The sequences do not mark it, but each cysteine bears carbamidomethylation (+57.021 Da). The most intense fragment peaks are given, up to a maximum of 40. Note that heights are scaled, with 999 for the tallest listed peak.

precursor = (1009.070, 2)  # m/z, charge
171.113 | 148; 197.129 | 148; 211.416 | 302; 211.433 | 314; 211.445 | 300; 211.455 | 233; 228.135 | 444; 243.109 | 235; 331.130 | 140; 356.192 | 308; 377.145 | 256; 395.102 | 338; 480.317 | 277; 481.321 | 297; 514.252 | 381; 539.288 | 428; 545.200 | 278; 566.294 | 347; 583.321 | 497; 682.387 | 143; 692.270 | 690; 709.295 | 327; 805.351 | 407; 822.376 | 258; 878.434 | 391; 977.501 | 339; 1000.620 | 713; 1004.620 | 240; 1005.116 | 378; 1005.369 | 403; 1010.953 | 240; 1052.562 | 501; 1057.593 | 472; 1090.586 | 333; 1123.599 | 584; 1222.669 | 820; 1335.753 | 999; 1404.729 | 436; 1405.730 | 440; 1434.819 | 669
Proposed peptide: VQQNLVIVASQVYESLVK
Assignment confidence: very likely
Calculated mass: 2016.1255 Da
Share of listed intensity explained: 34%
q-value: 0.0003
Protein: RuBisCO accumulation factor 1 (raf1, Q55875)
Location: 59-76
Protein's organism: Synechocystis sp.
Precursor neutral mass: 2016.125 Da
Fragment assignments:
171.113 | 148 ?; 197.129 | 148 ?; 211.416 | 302 ?; 211.433 | 314 ?; 211.445 | 300 ?; 211.455 | 233 ?; 228.135 | 444 b_2; 243.109 | 235 ?; 331.130 | 140 ?; 356.192 | 308 b_3; 377.145 | 256 ?; 395.102 | 338 ?; 480.317 | 277 ?; 481.321 | 297 ?; 514.252 | 381 ?; 539.288 | 428 ?; 545.200 | 278 ?; 566.294 | 347 b_5-NH3; 583.321 | 497 b_5; 682.387 | 143 b_6; 692.270 | 690 ?; 709.295 | 327 ?; 805.351 | 407 ?; 822.376 | 258 ?; 878.434 | 391 ?; 977.501 | 339 ?; 1000.620 | 713 ?; 1004.620 | 240 ?; 1005.116 | 378 ?; 1005.369 | 403 ?; 1010.953 | 240 ?; 1052.562 | 501 y_9; 1057.593 | 472 ?; 1090.586 | 333 ?; 1123.599 | 584 y_10; 1222.669 | 820 y_11; 1335.753 | 999 y_12; 1404.729 | 436 ?; 1405.730 | 440 ?; 1434.819 | 669 y_13
Probably mixed in: AVVDEVWQLVNQQFVDK, 2+, precursor 1009.02. Ions: 171.113: b_2, 514.252: b_5, 878.434: y_7, 977.501: y_8, 1090.586: y_9, 1404.729: y_11

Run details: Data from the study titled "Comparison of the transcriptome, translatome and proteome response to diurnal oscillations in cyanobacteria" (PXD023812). Source species: Synechocystis sp. PCC 6803 substr. GT-I. Conditions of this sample: strain: PCC 6803 substrain GT-I; material: cells; medium: BG-11; setting: turbidostat photobioreactor, artificial day-night light regime, 7% CO2. Protease: trypsin. The mass spectrometer used was Q Exactive HF, with HCD as the fragmentation method.